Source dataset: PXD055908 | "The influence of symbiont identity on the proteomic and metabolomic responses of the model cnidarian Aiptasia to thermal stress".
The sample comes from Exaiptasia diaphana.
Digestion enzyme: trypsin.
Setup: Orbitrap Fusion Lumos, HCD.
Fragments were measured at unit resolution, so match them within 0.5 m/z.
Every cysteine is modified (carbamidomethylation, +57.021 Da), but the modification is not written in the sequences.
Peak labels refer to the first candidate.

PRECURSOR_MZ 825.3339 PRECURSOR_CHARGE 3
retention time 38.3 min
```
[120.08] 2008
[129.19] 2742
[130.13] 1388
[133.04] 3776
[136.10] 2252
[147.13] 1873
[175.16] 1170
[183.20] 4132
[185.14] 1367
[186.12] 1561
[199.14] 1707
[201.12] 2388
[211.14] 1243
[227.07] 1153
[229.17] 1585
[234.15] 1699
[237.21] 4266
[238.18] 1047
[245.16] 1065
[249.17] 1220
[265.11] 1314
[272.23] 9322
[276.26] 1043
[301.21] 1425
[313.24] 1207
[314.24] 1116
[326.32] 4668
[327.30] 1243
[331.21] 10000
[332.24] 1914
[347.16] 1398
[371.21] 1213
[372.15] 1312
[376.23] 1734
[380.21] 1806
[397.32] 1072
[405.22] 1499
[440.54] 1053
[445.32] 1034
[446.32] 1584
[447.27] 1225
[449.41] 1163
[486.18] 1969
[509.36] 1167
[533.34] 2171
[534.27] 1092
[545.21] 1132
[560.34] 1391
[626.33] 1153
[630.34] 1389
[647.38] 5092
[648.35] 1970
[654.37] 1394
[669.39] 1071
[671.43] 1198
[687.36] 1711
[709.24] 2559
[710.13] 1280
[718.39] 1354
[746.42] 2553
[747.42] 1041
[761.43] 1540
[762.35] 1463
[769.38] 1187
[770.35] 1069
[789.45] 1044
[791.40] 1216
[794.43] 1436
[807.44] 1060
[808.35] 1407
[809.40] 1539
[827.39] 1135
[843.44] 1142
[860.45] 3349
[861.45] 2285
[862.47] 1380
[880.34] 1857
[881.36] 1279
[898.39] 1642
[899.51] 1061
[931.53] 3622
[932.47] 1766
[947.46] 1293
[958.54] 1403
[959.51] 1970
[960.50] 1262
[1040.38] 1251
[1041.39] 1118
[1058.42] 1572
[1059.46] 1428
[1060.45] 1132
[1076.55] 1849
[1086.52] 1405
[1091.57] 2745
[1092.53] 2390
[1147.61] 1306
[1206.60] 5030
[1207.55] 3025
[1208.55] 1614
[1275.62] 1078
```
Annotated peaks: {"147.13": "y1 +K", "234.15": "y2 +S", "331.21": "y3 +P", "446.32": "y4 +D", "533.34": "y5 +S", "647.38": "y6 +N", "746.42": "y7 +V", "860.45": "y8 +N", "931.53": "y9 +A", "1091.57": "y10 +C", "1206.60": "y11 +D", "265.11": "b2 +TY", "380.21": "b3 +D", "509.36": "b4 +E", "669.39": "b5 +C", "827.39": "b7 +GT", "898.39": "b8 +A", "1058.42": "b9 +C", "129.19": "y1-18", "313.24": "y3-18", "630.34": "y6-17", "843.44": "y8-17", "809.40": "b7-18", "1040.38": "b9-18", "237.21": "a2", "136.10": "imm Y", "648.35": "y6 iso1", "747.42": "y7 iso1", "861.45": "y8 iso1", "899.51": "b8 iso1", "932.47": "y9 iso1", "1092.53": "y10 iso1", "1207.55": "y11 iso1"}
Putative peptide: TYDECGTACPLDCANVNSDPSK
ID confidence: near certain, 99%
Not ruled out: none close
Modifications: only the fixed ones
Formula: C98H152N28O41S3
Error: -1.3 ppm
Taxon: Exaiptasia diaphana